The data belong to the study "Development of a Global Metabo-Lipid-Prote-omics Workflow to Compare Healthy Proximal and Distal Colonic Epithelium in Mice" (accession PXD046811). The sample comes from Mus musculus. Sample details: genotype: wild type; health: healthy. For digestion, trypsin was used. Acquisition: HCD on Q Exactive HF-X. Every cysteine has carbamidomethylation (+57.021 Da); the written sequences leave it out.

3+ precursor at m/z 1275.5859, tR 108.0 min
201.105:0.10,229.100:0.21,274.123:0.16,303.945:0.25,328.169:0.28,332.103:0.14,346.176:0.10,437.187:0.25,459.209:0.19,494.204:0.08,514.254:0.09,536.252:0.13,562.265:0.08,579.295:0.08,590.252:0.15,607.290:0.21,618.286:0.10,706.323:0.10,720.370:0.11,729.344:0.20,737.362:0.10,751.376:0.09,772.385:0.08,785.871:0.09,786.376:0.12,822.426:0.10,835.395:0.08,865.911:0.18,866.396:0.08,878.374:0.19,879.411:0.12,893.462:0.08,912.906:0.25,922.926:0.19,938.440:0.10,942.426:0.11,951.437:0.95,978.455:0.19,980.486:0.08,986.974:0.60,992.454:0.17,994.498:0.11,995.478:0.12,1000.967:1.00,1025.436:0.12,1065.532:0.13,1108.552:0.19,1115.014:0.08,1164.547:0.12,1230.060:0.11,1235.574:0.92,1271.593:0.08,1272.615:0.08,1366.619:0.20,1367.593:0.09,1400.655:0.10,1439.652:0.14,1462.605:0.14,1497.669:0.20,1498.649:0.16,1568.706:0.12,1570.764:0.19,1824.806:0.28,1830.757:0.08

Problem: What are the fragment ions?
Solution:
y6 706.323
y8 +GD 878.374
y9 +F 1025.436
y11 +PL 1235.574
y11²⁺ 618.286
y12 +M 1366.619
y13 +M 1497.669
y16 +PMV 1824.806
y16²⁺ 912.906
b9 938.440
b10 +G 995.478
b11 +I 1108.552
b12 +Y 1271.593
b13 +E 1400.655
b14²⁺ +G 729.344
b15 +I 1570.764
b15²⁺ 785.871
b16²⁺ +C 865.911
b17²⁺ +N 922.926
b18²⁺ +G 951.437
b19²⁺ +V 1000.967
b21²⁺ +PM 1115.014
b22²⁺ +V 1164.547
b23²⁺ +M 1230.060
b2-H2O 201.105
b14-H2O 1439.652
b18-H2O²⁺ 942.426
b19-NH3²⁺ 992.454
internal-PM 229.100
internal-IC 274.123
internal-VPM 328.169
internal-CNG 332.103
internal-PMVM 459.209
internal-PMVMM 590.252
b15²⁺ iso1 786.376

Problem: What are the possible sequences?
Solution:
#1 AFITHSGSHGIYEGICNGVPMVMMPLFGDQMDNAK (very strong)

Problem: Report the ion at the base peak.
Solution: The ion b19²⁺ accounts for m/z 1000.967: the first 19 residues (AFITHSGSHGIYEGICNGV), charge 2+.

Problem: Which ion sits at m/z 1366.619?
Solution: The signal at m/z 1366.619 is annotated y12: the last 12 residues (MPLFGDQMDNAK), charge 1+.